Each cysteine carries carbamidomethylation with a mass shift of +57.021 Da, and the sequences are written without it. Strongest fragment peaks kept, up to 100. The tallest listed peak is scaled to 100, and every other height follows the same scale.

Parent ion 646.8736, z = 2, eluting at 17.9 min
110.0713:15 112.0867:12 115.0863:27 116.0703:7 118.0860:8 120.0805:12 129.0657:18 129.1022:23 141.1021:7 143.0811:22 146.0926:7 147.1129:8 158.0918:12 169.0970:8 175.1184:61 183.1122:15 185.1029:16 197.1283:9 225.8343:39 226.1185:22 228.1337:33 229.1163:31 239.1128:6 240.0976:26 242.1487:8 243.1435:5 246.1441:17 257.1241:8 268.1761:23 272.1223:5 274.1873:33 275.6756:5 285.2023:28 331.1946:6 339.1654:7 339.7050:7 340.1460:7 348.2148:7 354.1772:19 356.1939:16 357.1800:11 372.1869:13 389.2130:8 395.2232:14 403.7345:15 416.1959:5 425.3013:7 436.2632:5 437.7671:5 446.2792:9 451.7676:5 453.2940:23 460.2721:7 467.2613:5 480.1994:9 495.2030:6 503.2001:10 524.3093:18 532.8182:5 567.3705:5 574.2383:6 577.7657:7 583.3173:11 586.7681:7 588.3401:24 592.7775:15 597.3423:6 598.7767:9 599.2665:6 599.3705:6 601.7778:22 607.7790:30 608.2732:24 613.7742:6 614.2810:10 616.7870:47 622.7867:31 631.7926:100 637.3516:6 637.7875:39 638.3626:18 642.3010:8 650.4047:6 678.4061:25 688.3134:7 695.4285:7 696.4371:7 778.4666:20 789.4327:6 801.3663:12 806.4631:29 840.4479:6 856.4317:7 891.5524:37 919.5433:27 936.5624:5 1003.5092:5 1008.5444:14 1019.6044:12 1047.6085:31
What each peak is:
mz,ion
118.0860,y1
246.1441,y2
840.4479,y7
1008.5444,y9
285.2023,b2
453.2940,b4
275.6756,b5(2+)
678.4061,b6
339.7050,b6(2+)
806.4631,b7
403.7345,b7(2+)
919.5433,b8
460.2721,b8(2+)
1047.6085,b9
524.3093,b9(2+)
588.3401,b10(2+)
228.1337,y2-H2O
229.1163,y2-NH3
356.1939,y3-H2O
357.1800,y3-NH3
268.1761,b2-NH3
436.2632,b4-NH3
331.1946,b6-NH3(2+)
789.4327,b7-NH3
395.2232,b7-NH3(2+)
451.7676,b8-NH3(2+)
650.4047,a6
778.4666,a7
891.5524,a8
1019.6044,a9
638.3626,p-NH3(2+)
354.1772,int PQQ
467.2613,int PQQI
112.0867,immonium R-NH3
Top hit: KRPAPQQIQQV - 99%
Mods: none; Monoisotopic mass: 1291.7361 Da; Cleavages seen: 8 of 10; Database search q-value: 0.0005; From protein: SWI/SNF-related matrix-associated actin-dependent regulator of chromatin subfamily D member 1 (SMARCD1, Q96GM5); Protein positions: 101-111; Neutral mass: 1291.733 Da; Residues the ladder does not order: K1-R2, P3-A4

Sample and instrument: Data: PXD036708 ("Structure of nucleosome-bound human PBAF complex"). The sample is from Homo sapiens. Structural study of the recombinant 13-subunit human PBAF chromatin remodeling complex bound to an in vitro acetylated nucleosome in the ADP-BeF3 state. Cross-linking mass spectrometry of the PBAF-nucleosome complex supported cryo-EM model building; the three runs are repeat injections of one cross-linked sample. PBAF (expressed in Expi293F cells) mixed 1:1 with acetylated nucleosome plus ADP-BeF3, cross-linked with DSS, acetone precipitated, reduced, alkylated, trypsin digested, C18 desalted; EASY-nLC, Q Exactive DDA, pLink2 analysis. Proteins were digested with trypsin. The peptide ions were fragmented by HCD; the mass spectrometer was Q Exactive.